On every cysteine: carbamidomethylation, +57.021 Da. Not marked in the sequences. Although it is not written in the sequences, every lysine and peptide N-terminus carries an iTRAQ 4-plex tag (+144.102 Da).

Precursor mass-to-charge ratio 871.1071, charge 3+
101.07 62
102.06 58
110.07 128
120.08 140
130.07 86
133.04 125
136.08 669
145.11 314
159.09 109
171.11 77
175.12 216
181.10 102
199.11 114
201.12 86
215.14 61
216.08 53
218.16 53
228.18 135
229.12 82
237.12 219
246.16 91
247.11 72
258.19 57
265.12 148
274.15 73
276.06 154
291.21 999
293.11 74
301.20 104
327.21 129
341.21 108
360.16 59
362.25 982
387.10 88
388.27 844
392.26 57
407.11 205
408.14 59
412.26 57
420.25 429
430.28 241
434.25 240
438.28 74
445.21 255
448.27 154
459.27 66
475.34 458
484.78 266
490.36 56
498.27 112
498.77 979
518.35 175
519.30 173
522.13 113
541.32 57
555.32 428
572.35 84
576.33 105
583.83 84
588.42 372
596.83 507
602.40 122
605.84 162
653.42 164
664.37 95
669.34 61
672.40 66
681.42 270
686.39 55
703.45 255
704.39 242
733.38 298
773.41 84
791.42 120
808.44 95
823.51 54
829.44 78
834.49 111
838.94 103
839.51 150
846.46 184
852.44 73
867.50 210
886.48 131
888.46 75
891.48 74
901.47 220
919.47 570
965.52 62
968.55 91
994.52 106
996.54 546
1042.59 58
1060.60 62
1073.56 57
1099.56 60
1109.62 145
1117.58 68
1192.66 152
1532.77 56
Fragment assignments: 102.06 [immonium E] | 133.04 [immonium C(cam)] | 136.08 [immonium Y] | 145.11 [tag ion] | 159.09 [immonium W] | 201.12 [DL-CO internal] | 215.14 [LT internal] | 218.16 [a1] | 229.12 [DL internal] | 237.12 [TY-CO internal] | 246.16 [b1] | 247.11 [TY-H2O internal] | 265.12 [TY internal] | 276.06 [DC internal] | 291.21 [y1] | 293.11 [YE internal] | 341.21 [b3²⁺] | 360.16 [MDL internal] | 362.25 [y2] | 407.11 [DCM internal] | 408.14 [YED internal] | 434.25 [b4²⁺] | 475.34 [y3] | 490.36 [a2] | 498.77 [b5²⁺] | 518.35 [b2] | 522.13 [DCMD internal] | 555.32 [b6²⁺] | 588.42 [y4] | 596.83 [b7-H2O²⁺] | 605.84 [b7²⁺] | 653.42 [a3] | 681.42 [b3] | 703.45 [y5] | 834.49 [y6] | 839.51 [a4] | 867.50 [b4] | 968.55 [a5] | 994.52 [y7] | 996.54 [b5] | 1109.62 [b6] | 1192.66 [b7-H2O]
Likeliest peptide: TKYWELTYEDCMDLLAK (very strong, 99%)
Calculated mass: 2610.3075 Da; Mass error: -3.1 ppm; Matched intensity: 57%; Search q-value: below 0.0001; Protein match: Citrate synthase (Csl, Q80X68); Species: Mus musculus; Residues whose order the peaks leave open: Y8-D10

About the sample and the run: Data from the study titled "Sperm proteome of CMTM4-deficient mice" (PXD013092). organism=Mus musculus. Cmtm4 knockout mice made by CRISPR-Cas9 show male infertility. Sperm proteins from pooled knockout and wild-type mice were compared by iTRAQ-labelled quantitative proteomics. The sample: material: sperm; itraq mix: Cmtm4 knockout and wild type. The enzyme used for digestion was trypsin. Which instrument? Q Exactive.